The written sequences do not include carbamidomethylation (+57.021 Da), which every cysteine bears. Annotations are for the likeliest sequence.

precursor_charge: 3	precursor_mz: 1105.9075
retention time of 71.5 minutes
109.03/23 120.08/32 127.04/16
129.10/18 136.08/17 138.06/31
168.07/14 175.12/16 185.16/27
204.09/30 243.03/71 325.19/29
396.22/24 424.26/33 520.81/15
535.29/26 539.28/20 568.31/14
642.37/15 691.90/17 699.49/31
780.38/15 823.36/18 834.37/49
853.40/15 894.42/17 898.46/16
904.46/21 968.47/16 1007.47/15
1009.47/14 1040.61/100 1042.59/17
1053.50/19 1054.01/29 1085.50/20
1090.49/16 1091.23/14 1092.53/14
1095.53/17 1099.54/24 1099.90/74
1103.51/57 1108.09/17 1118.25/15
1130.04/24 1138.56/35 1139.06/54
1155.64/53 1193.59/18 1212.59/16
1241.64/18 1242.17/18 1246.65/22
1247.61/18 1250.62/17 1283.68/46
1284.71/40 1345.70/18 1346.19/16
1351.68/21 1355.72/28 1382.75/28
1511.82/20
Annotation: 1040.61 [y(9)]; 1099.90 [precursor-H2O^3]; 1103.51 [b(9)]; 1139.06 [b(20)^2 iso1]; 1155.64 [y(10)]; 834.37 [b(6)]; 1138.56 [b(20)^2]; 120.08 [Imm-F]; 699.49 [y(6)]; 325.19 [internal-PGLG]; 1130.04 [b(20)-NH3^2]; 1085.50 [b(9)-H2O]; 136.08 [Imm-Y]; 894.42 [b(16)-NH3^2]; 691.90 [y(12)^2]; 175.12 [y(1)]; 853.40 [b(15)^2]; 520.81 [y(9)^2]; 642.37 [y(11)^2]
Peptide call: QREEYQPATPGLGMFVEVKDPEDKVILAR (90%)
Modified residues: none
Molecular formula: C147H235N39O46S
From protein: Transmembrane emp24 domain-containing protein 9 (TMED9, Q9BVK6)
Residues: 72-100
Protein's organism: Homo sapiens
Measured neutral mass: 3314.701 Da

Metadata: The sample material stems from Homo sapiens. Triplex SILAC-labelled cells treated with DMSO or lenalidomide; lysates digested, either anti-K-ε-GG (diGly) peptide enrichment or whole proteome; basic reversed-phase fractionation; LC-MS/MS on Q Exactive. Sample details: extract: whole proteome; method: triplex SILAC (light/medium/heavy), basic reversed-phase fractionation, Q Exactive; silac mix: light DMSO, medium lenalidomide 1 uM, heavy lenalidomide 10 uM; fraction: 09. Proteins were cut into peptides with trypsin. Fragmentation | HCD.